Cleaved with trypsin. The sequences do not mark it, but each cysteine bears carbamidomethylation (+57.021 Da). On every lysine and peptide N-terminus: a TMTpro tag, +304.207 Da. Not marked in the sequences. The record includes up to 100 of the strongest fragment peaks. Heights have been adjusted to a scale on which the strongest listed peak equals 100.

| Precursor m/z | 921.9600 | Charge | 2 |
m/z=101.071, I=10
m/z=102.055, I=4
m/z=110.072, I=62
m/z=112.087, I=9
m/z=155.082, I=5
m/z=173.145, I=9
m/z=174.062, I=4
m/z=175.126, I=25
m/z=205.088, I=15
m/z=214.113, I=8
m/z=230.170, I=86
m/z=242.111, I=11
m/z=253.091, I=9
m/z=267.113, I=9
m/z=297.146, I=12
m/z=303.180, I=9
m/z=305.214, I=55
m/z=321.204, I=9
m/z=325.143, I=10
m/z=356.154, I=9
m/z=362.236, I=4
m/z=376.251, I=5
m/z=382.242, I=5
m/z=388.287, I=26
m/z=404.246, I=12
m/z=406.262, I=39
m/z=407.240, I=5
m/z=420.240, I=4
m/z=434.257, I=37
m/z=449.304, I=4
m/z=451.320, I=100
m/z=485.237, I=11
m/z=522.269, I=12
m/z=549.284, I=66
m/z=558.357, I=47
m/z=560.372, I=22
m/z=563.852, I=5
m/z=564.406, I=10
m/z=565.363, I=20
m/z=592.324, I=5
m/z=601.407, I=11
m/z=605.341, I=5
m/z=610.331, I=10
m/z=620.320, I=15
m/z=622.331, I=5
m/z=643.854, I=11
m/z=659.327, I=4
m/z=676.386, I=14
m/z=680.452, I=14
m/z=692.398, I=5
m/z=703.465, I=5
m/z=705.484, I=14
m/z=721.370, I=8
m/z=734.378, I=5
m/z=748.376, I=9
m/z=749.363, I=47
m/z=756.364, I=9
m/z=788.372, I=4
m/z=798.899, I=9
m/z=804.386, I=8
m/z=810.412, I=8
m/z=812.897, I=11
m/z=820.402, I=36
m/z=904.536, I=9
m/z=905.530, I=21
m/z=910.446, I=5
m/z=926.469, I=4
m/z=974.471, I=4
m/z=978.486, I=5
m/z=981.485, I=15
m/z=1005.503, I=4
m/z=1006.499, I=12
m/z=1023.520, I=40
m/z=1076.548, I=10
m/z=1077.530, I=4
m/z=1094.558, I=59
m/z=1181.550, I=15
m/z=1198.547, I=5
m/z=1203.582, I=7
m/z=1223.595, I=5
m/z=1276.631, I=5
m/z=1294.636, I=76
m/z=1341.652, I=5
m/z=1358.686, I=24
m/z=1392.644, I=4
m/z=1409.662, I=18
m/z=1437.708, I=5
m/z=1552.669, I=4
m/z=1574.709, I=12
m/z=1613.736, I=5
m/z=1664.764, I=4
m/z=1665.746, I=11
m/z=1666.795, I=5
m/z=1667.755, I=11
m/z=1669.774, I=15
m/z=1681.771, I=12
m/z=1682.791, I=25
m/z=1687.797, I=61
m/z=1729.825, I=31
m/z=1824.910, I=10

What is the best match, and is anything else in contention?
#1 EDAEAPGIRDHESL, near certain, 99%

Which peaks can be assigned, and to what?
485.24 is y4; 756.36 is y6; 926.47 is y8; 1023.52 is y9; 1094.56 is y10; 1223.60 is y11; 1294.64 is y12; 1409.66 is y13; 434.26 is b1; 549.28 is b2; 620.32 is b3; 749.36 is b4; 820.40 is b5; 974.47 is b7; 622.33 is b9²⁺; 1358.69 is b10; 748.38 is b11²⁺; 812.90 is b12²⁺; 1005.50 is y9-H2O; 1006.50 is y9-NH3; 1076.55 is y10-H2O; 1077.53 is y10-NH3; 1276.63 is y12-H2O; 1392.64 is y13-NH3; 1341.65 is b10-NH3; 804.39 is b12-NH3²⁺; 406.26 is a1; 592.32 is a3; 721.37 is a4; 102.06 is imm(E); 110.07 is imm(H); 112.09 is imm(R-NH3); 305.21 is whole tag

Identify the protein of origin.
Hepatoma-derived growth factor (HDGF, P51858), residues 227 to 240.

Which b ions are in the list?
b1, b2, b3, b4, b5, b7, b9, b10, b11 and b12.

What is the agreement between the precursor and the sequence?
Theoretical m/z 921.9613; mass error -1.4 ppm.